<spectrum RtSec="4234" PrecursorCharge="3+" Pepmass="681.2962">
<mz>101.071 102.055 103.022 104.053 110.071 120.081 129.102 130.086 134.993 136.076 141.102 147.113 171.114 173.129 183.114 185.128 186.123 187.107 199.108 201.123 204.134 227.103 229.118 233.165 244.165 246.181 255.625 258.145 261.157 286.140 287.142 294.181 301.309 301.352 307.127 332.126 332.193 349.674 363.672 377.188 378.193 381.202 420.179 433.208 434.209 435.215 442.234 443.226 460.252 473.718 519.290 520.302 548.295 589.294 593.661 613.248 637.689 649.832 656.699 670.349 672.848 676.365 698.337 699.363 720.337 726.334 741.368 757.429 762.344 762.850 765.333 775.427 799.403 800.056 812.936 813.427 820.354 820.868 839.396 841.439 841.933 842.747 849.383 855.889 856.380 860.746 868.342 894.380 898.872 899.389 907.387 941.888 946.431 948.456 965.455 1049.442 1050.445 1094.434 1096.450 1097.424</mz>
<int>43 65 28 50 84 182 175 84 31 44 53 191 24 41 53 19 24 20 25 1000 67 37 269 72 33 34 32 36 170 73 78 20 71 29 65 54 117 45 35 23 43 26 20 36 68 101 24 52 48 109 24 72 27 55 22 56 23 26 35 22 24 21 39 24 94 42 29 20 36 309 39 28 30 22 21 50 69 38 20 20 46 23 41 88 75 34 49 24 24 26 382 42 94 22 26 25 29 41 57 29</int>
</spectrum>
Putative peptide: DLCADYRGVCPEMEQAGGK - 99%
Elemental formula: C83H132N24O30S3
Calculated mass: 2040.8703 Da
Explained intensity: 59%
Cleavages seen: 15 of 18
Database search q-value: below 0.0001
Protein match: Metabotropic glutamate receptor 7 (Grm7, Q68ED2)
Organism: Mus musculus
Stretches of unproven order: D1-L2, Y6-G8
Labelled peaks:
  101.071 imm Q
  102.055 imm E
  104.053 imm M
  129.102 y1-18
  130.086 y1-17
  136.076 imm Y
  147.113 y1
  186.123 y2-18
  187.107 y2-17
  199.108 internal PE-28
  201.123 a2
  204.134 y2
  227.103 internal PE
  229.118 b2
  261.157 y3
  332.126 b3
  332.193 y4
  443.226 y5-17
  460.252 y5
  473.718 y9^2
  589.294 y6
  720.337 y7
  762.850 y14^2
  820.354 y15^2
  849.383 y8
  855.889 y16^2
  894.380 b8
  898.872 y17-17^2
  907.387 y17^2
  946.431 y9
  1049.442 y10
  1050.445 y10 iso1
  1096.450 b10

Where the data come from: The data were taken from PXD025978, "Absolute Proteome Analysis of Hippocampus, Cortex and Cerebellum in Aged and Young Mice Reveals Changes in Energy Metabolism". The sample comes from Mus musculus. Recorded for this sample: strain: C57BL/10J; extract: SDS lysate, MED FASP LysC and trypsin digest. The proteins were cleaved with trypsin. Setup: Q Exactive HF, HCD.